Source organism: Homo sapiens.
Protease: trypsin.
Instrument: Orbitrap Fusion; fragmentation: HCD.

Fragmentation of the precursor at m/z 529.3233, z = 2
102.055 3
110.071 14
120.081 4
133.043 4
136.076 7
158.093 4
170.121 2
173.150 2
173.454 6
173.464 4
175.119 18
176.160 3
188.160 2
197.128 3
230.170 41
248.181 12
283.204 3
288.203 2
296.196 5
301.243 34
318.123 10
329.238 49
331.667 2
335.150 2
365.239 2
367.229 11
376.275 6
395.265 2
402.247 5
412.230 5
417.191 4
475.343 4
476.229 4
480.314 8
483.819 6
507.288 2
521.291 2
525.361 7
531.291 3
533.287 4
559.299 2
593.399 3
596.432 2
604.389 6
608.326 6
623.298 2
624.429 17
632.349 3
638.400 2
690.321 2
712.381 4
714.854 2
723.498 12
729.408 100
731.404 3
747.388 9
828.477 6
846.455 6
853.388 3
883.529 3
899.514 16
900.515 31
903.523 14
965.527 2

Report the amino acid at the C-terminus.
R, arginine.

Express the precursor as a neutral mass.
In daltons, 1056.632, from (m/z − 1.00728) × 2.

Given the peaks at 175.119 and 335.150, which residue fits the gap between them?
The difference is 160.031, which corresponds to cysteine (C) with carbamidomethylation, residue mass 160.031.

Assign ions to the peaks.
133.043: immonium C(cam)
158.093: y1-NH3
175.119: y1
197.128: int(PV)
230.170: intact tag
296.196: int(PVV)
301.243: a1
318.123: y2-NH3
329.238: b1
335.150: y2
395.265: int(PVVV)
417.191: y3-NH3
525.361: b3
533.287: y4
596.432: a4
624.429: b4
712.381: y6-NH3
723.498: b5
729.408: y6
883.529: b6

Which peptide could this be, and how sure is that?
(+229.16)-VPVVVC(+57.02)R - 0.99
Probable second peptide in the scan: (+229.16)-HLIEQDFPGM(+15.99)R, 3+, precursor 529.94. Ions: y4 476.229, b2 480.314, b3 593.399, y5 623.298, b6 965.527